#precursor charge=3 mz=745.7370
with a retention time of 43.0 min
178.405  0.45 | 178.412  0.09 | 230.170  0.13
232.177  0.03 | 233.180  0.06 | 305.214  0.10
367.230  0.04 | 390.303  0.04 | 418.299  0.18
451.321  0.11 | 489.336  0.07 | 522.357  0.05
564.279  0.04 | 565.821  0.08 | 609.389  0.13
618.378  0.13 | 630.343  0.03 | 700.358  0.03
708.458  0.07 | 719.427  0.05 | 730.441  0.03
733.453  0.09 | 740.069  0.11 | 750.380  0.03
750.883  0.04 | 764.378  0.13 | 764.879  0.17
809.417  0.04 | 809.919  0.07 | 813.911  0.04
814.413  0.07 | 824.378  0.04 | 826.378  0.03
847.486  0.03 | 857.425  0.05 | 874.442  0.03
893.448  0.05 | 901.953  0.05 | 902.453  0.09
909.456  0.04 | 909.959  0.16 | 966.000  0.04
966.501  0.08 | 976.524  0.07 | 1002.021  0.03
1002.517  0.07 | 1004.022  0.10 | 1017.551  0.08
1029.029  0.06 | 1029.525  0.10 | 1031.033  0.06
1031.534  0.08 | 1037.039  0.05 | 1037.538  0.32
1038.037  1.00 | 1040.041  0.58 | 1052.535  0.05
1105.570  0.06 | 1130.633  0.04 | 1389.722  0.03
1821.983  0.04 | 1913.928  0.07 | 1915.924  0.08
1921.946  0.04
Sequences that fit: {"[TMTpro]-LAETQEEISAEVSAK[TMTpro], carrying a sodium ion in place of a proton (+21.982 Da) at an undetermined site": "90%"}
Neutral mass: 2234.189 Da
Matched peaks: 305.21 whole tag; 390.30 a(1); 418.30 b(1); 451.32 y(1); 489.34 b(2); 522.36 y(2); 565.82 y(8)++; 609.39 y(3); 618.38 b(3); 630.34 y(9)++; 708.46 y(4); 719.43 b(4); 740.07 precursor-NH3+++; 750.38 y(11)-NH3++; 750.88 y(11)-NH3++ iso1; 809.42 y(12)++; 847.49 b(5); 909.46 y(14)++; 976.52 b(6); 1017.55 y(7); 1105.57 b(7); 1130.63 y(8)

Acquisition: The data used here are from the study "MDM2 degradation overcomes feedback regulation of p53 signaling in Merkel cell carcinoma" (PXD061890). The specimen is from Homo sapiens. enzyme=trypsin. Peptides were fragmented with HCD and the spectra were recorded on Orbitrap Fusion Lumos.